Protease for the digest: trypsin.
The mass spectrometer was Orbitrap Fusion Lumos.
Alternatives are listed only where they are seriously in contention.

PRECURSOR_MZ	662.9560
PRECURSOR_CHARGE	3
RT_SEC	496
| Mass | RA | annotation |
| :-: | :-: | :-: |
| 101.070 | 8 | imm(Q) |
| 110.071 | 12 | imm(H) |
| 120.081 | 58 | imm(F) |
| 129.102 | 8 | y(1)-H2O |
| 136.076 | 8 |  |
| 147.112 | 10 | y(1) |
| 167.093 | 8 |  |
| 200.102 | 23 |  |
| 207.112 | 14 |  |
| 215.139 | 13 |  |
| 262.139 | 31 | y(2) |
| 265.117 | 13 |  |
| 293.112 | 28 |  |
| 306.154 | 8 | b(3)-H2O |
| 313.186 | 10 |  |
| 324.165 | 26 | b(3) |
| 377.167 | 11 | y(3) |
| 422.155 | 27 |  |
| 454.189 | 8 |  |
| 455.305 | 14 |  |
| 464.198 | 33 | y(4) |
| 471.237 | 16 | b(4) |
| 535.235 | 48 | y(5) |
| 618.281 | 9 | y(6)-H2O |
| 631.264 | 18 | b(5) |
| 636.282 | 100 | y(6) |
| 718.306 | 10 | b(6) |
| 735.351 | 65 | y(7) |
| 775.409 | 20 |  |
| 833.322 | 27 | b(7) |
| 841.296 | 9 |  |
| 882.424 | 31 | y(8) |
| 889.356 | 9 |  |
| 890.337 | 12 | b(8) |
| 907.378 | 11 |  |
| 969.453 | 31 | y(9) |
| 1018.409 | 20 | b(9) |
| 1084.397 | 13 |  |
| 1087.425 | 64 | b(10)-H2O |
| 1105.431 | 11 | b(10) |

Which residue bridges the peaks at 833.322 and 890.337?
The residue mass of glycine (G) is 57.021, which matches the gap of 57.015.

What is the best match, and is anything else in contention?
- SVHFC[+57.0215]SDGQSFVTASDDK | 99%

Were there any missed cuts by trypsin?
Count: 0.

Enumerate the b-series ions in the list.
b3, b4, b5, b6, b7, b8, b9 and b10.

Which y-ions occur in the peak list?
y1, y2, y3, y4, y5, y6, y7, y8 and y9.